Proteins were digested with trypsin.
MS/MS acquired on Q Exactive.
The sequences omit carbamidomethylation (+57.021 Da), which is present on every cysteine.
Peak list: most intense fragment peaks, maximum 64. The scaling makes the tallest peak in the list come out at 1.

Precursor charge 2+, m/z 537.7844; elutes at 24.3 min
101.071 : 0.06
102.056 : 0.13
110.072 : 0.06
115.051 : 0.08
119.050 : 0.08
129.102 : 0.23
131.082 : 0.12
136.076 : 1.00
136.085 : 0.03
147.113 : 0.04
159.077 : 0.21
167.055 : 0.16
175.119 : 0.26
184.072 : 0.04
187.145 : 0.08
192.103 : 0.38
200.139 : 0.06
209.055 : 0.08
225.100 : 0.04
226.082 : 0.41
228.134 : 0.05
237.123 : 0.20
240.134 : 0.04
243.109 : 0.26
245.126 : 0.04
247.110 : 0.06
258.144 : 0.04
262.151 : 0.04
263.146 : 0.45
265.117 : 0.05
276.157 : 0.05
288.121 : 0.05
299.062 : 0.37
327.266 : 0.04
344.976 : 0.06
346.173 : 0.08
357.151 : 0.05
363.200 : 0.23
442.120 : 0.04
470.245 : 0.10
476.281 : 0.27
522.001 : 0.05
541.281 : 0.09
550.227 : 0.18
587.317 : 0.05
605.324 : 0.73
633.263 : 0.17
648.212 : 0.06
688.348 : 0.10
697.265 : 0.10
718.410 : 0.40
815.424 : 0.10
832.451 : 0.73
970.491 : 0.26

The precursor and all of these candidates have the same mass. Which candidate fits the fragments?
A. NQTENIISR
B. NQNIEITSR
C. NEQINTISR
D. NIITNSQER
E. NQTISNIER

B fits best. Count the b and y ions that match: 4 for A, 9 for B, 3 for C, 2 for D and 3 for E.

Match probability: 0.99
Labelled peaks:
- 101.071: Imm-Q
- 102.056: Imm-E
- 175.119: y1
- 200.139: int NI-CO
- 225.100: b2-H2O
- 226.082: b2-NH3
- 228.134: int NI
- 243.109: b2
- 245.126: y2-NH3
- 262.151: y2
- 346.173: y3-NH3
- 357.151: b3
- 363.200: y3
- 476.281: y4
- 587.317: y5-H2O
- 605.324: y5
- 718.410: y6
- 815.424: y7-NH3
- 832.451: y7